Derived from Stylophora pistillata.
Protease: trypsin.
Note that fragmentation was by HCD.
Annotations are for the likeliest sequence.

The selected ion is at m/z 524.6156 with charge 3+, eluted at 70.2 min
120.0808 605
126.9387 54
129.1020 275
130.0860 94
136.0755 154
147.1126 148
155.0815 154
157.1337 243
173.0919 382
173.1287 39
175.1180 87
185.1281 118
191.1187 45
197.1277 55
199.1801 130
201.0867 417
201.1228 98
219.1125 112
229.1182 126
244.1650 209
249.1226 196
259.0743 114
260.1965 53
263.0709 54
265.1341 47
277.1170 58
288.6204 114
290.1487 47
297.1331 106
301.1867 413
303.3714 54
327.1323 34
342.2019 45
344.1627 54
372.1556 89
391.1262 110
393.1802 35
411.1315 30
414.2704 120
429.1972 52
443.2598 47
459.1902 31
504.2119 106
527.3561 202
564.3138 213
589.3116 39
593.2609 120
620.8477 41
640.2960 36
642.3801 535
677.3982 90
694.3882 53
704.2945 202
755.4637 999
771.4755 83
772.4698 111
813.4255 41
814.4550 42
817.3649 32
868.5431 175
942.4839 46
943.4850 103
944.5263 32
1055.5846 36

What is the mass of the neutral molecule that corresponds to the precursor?
1570.825 Da [(m/z − 1.00728) × 3].

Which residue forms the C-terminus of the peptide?
K (lysine).

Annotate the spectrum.
147.11,y1
244.17,y2
301.19,y3
414.27,y4
527.36,y5
642.38,y6
755.46,y7
868.54,y8
201.09,b2
429.20,b4
704.29,b6
129.10,y1-H2O
130.09,y1-NH3
640.30,b6-CH4SO
173.09,a2
155.08,int(GP)
201.12,int(ID-CO)
229.12,int(ID)
263.07,int(DM[Oxidation])
342.20,int(ILD)
391.13,int(DM[Oxidation]Q)
504.21,int(IDM[Oxidation]Q)

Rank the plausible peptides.
AEIDM[Oxidation]QILDLLGPK
Chance of being right: 99%

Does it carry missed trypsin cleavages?
Zero.

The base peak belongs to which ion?
The ion y7 gives the peak at m/z 755.4637; it corresponds to the last 7 residues (LDLLGPK), charge 1+.

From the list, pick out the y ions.
y1, y2, y3, y4, y5, y6, y7 and y8.